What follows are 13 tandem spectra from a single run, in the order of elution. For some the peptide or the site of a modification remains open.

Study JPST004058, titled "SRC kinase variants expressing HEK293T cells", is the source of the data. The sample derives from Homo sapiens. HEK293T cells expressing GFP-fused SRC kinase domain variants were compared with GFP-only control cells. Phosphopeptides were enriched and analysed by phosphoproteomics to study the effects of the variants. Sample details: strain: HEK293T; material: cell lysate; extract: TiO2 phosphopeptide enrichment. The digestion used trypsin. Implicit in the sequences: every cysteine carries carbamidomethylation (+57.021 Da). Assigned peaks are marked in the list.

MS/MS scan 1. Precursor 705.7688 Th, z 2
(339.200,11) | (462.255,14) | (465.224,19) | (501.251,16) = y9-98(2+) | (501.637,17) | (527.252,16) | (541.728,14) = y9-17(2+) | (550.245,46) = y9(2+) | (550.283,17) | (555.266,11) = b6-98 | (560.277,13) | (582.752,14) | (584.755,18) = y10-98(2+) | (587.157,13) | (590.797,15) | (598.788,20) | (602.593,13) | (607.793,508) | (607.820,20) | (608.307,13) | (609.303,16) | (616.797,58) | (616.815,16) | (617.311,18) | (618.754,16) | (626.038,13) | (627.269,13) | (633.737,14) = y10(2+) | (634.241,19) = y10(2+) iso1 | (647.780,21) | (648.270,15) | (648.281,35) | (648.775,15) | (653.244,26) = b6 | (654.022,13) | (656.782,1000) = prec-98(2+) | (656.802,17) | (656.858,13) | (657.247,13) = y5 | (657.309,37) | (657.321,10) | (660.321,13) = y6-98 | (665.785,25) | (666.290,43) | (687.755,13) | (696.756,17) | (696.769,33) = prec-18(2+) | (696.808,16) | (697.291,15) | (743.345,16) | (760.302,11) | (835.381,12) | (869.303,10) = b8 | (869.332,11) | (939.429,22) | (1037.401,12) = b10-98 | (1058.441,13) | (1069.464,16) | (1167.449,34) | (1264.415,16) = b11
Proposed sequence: SGS(ph)QGRTDS(ph)VEK
Probability: 65%
Lower-ranked matches: SGS(ph)QGRT(ph)DSVEK (prob. 30%)
The fragments leave the site open.

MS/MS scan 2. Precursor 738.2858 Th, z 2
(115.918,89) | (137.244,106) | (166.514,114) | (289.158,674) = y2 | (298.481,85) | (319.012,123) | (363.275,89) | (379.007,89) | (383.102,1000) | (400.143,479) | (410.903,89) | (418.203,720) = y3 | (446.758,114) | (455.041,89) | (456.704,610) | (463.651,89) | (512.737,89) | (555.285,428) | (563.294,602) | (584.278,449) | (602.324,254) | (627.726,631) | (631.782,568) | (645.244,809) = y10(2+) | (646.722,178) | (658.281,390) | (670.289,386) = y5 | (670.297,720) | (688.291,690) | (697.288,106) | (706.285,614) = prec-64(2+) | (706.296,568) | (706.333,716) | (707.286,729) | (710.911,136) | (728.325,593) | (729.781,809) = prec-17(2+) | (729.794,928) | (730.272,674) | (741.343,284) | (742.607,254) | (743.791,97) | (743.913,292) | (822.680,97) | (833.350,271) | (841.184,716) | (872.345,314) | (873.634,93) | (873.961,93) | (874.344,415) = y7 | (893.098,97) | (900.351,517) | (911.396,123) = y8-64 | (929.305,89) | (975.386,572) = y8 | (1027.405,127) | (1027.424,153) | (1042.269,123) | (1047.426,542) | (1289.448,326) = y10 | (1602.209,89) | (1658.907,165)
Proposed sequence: SVY(ph)ATM(ox)GDHENR
Probability: 55%
Lower-ranked matches: S(ph)VYATM(ox)GDHENR (prob. 40%)
The fragments leave the site open.

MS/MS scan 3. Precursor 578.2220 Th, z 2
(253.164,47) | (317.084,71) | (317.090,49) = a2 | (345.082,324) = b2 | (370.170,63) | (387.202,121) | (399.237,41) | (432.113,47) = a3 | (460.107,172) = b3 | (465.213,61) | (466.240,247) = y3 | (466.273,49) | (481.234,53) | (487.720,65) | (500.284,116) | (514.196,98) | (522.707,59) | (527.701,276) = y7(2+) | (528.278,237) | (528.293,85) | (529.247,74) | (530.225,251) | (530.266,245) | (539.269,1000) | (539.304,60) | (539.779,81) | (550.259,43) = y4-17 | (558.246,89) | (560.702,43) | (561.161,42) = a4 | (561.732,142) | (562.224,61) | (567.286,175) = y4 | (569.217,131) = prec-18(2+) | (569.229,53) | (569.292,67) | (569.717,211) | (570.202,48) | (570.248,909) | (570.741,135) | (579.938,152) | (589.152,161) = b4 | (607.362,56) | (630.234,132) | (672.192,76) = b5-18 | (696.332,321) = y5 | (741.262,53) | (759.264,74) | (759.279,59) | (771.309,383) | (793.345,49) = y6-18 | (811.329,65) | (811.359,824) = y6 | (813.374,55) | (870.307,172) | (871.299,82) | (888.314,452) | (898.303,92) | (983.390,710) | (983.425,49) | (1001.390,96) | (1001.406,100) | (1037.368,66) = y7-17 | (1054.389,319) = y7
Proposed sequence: TY(ph)DETYQR
Probability: 99%
Lower-ranked matches: none

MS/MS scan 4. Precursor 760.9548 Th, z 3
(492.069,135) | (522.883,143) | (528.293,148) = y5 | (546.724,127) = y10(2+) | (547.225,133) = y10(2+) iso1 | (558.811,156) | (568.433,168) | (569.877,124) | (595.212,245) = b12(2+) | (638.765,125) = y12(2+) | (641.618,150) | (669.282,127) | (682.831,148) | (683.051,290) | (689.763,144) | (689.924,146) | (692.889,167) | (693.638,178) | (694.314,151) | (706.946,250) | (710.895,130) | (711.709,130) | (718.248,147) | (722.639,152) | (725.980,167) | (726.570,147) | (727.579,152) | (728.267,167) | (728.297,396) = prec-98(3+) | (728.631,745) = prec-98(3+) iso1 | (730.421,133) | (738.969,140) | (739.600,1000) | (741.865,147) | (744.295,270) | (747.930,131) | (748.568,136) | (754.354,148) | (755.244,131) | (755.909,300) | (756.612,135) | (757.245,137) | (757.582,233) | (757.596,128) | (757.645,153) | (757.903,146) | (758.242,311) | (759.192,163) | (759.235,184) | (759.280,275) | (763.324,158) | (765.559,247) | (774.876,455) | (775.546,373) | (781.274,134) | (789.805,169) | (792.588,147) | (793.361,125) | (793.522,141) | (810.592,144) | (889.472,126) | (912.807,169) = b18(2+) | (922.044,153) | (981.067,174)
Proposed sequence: TSGGDHAPDS(ph)PSGENS(ph)PAPQGR
Probability: 40%
Lower-ranked matches: TS(ph)GGDHAPDSPSGENS(ph)PAPQGR (prob. 10%); T(ph)SGGDHAPDSPSGENS(ph)PAPQGR (prob. 5%)
The fragments leave the site open.

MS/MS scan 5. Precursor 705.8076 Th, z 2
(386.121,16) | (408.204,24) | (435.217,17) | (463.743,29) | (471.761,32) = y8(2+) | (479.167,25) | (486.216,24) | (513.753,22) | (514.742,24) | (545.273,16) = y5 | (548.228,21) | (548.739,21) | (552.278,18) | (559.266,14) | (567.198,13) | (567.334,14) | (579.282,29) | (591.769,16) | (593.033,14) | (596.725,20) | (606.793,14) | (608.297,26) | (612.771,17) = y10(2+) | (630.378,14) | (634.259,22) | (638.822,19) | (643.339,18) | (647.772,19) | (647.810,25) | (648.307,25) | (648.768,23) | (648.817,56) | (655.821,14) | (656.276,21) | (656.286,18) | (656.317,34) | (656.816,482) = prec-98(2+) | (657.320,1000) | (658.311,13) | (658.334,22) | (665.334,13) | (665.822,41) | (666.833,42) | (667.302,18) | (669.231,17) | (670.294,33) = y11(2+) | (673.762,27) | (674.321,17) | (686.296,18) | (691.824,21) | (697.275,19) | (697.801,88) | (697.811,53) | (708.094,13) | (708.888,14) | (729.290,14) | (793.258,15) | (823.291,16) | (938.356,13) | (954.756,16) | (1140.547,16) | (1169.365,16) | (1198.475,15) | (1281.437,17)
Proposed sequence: ADS(ph)DRIQPSADR
Probability: 80%
Lower-ranked matches: ADSDRIQPS(ph)ADR (prob. 10%)
The fragments leave the site open.

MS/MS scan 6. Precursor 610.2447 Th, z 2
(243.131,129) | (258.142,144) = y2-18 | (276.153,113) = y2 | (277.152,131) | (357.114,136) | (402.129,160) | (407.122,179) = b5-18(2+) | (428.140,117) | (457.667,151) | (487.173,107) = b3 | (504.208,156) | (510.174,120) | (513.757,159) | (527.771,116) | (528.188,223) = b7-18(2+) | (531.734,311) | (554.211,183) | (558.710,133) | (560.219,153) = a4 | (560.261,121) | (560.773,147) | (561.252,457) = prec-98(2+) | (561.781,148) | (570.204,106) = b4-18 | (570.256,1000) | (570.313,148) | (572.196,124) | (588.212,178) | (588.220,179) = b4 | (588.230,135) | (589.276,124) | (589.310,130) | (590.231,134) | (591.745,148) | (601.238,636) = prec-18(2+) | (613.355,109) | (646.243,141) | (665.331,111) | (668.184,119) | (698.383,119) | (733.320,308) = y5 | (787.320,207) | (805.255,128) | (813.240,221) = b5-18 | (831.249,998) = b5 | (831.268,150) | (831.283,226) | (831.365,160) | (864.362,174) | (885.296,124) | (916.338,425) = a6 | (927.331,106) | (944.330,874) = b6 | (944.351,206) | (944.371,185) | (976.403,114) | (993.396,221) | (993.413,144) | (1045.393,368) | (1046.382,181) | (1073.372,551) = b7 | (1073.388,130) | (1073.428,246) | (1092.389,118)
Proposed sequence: SRY(ph)TY(ph)LEK
Probability: 95%
Lower-ranked matches: none

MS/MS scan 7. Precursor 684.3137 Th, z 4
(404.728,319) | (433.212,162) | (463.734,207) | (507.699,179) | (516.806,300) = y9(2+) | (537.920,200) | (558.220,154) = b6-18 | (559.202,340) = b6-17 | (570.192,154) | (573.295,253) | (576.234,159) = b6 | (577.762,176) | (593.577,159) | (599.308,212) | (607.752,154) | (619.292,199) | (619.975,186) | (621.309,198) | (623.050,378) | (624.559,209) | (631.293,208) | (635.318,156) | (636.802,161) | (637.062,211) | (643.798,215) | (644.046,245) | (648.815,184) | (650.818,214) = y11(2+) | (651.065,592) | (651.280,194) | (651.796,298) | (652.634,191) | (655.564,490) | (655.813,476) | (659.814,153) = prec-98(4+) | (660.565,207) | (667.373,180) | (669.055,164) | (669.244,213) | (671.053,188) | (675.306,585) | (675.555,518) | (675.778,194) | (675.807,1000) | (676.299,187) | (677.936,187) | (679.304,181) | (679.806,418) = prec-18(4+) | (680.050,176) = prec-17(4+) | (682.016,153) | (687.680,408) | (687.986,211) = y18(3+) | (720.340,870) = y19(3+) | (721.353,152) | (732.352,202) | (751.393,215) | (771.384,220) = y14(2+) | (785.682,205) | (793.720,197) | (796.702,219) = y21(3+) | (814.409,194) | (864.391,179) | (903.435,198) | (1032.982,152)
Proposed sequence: GSTTNDPPKQS(ph)PGSTS(ph)PKPPHTLSR
Probability: 50%
Lower-ranked matches: GSTTNDPPKQS(ph)PGS(ph)TSPKPPHTLSR (prob. 20%); GSTTNDPPKQS(ph)PGST(ph)SPKPPHTLSR (prob. 10%)
The fragments leave the site open.

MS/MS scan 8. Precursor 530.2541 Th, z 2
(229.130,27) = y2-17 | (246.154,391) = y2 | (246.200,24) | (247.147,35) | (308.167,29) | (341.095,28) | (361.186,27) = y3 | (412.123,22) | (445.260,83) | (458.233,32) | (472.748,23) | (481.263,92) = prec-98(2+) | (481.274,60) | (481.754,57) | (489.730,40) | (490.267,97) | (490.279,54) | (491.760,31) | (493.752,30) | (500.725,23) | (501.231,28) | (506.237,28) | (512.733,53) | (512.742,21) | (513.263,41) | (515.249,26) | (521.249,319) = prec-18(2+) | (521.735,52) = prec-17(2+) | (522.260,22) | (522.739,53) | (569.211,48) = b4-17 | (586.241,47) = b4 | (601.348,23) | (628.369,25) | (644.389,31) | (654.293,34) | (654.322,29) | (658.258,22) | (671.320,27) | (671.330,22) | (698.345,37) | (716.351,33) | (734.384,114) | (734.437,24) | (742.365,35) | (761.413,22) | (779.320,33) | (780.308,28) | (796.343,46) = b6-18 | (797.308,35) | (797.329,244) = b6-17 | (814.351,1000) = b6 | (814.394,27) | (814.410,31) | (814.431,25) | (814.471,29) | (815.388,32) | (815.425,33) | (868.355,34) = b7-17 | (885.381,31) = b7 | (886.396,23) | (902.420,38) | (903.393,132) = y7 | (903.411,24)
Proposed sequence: RSVY(ph)IDAR
Probability: 99%
Lower-ranked matches: none

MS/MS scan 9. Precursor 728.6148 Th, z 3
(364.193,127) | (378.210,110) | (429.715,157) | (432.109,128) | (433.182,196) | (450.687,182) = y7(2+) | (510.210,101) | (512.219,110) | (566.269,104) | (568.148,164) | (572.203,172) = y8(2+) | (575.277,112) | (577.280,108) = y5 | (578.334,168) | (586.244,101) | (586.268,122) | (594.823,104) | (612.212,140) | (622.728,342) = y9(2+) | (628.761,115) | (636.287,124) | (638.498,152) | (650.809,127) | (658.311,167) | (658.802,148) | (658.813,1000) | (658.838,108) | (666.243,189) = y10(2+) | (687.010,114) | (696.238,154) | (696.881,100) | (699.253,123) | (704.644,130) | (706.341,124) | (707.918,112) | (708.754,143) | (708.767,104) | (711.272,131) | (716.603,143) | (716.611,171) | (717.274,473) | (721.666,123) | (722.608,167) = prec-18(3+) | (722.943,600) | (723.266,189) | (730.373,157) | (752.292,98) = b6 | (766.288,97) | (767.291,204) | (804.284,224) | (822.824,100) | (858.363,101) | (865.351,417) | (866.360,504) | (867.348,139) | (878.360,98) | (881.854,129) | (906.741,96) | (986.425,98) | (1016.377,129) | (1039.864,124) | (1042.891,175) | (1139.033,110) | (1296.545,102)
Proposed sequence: TTRT(ph)PDTSTY(ph)CYETAEK
Probability: 40%
Lower-ranked matches: T(ph)TRTPDTSTY(ph)CYETAEK (prob. 20%); TTRT(ph)PDTSTYCY(ph)ETAEK (prob. 10%); TT(ph)RTPDTSTY(ph)CYETAEK (prob. 5%)
The fragments leave the site open.

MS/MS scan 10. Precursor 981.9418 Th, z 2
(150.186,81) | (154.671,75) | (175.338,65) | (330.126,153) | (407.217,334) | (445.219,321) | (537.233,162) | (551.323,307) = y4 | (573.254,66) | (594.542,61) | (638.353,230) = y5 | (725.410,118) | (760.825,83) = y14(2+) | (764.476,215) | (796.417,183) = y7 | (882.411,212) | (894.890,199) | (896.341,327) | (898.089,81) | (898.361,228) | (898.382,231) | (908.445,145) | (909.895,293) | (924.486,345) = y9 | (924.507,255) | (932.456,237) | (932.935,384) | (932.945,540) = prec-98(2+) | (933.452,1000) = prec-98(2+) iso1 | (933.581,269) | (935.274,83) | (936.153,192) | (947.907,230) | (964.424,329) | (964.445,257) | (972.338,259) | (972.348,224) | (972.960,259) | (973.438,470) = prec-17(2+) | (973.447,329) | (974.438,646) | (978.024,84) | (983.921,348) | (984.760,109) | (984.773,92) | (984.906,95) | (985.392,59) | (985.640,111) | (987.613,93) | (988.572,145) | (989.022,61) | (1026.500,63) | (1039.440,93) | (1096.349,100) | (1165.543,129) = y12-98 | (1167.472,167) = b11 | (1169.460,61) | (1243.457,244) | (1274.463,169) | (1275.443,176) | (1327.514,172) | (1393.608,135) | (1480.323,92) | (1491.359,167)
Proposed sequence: AEIEEKGS(ph)DGAASSYQLK
Probability: 90%
Lower-ranked matches: none

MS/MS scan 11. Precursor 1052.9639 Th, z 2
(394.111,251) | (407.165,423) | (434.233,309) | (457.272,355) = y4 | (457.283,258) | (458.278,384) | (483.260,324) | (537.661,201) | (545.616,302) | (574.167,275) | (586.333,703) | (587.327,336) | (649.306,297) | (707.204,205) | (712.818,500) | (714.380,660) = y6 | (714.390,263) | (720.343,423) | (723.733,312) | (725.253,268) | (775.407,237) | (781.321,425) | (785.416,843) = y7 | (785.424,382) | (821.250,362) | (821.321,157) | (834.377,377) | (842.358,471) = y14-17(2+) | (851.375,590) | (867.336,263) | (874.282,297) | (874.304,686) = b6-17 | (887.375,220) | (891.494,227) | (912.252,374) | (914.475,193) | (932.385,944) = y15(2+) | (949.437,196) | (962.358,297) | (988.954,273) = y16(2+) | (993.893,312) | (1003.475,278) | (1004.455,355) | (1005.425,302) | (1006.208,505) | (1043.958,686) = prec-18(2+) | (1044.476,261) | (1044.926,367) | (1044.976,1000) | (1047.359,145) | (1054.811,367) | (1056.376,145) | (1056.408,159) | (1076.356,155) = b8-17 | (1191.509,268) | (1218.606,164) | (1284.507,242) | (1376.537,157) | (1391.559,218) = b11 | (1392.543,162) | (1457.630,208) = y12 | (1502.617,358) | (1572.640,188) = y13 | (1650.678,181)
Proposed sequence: QLYQDY(ph)SDVQAQEPNVK
Probability: 85%
Lower-ranked matches: none

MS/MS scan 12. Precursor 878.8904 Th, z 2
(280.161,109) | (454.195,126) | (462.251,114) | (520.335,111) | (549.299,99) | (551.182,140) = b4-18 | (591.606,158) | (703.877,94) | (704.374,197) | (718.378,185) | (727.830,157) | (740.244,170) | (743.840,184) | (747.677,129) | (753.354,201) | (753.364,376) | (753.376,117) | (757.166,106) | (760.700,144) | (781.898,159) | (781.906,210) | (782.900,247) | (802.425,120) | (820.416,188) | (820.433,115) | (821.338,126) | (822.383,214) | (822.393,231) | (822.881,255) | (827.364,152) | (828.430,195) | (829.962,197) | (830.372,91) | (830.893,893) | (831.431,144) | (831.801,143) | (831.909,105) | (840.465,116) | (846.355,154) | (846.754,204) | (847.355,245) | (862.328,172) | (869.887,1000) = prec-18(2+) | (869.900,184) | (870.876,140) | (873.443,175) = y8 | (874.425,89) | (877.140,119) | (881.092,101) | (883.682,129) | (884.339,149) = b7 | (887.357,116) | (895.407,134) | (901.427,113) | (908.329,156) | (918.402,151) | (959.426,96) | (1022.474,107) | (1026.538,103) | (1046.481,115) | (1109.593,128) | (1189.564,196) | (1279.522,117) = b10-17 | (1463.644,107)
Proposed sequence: EPVY(ph)SLDFQHGTAGR
Probability: 55%
Lower-ranked matches: EPVYS(ph)LDFQHGTAGR (prob. 5%)
The fragments leave the site open.

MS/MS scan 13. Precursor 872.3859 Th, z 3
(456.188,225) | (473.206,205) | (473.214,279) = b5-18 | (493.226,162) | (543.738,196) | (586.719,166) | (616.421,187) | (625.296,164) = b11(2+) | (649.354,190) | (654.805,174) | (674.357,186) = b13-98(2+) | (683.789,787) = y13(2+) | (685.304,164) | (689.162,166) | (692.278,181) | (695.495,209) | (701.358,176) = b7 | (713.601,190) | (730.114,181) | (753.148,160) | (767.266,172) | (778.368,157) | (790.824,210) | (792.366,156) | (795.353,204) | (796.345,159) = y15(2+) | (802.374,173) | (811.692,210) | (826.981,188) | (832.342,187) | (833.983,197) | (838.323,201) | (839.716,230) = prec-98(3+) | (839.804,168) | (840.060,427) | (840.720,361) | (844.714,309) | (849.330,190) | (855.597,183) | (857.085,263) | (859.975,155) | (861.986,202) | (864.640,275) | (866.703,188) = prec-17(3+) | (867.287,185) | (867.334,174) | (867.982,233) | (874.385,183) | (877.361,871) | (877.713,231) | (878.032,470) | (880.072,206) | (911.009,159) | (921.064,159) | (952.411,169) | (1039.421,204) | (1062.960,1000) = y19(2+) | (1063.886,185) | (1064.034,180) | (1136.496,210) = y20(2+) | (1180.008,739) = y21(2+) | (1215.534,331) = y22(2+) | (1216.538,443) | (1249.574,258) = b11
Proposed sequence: NAASFPLRS(ph)PQPVCS(ph)PAGSEGTPK
Probability: 70%
Lower-ranked matches: NAASFPLRS(ph)PQPVCSPAGS(ph)EGTPK (prob. 10%); NAASFPLRS(ph)PQPVCSPAGSEGT(ph)PK (prob. 10%)
The fragments leave the site open.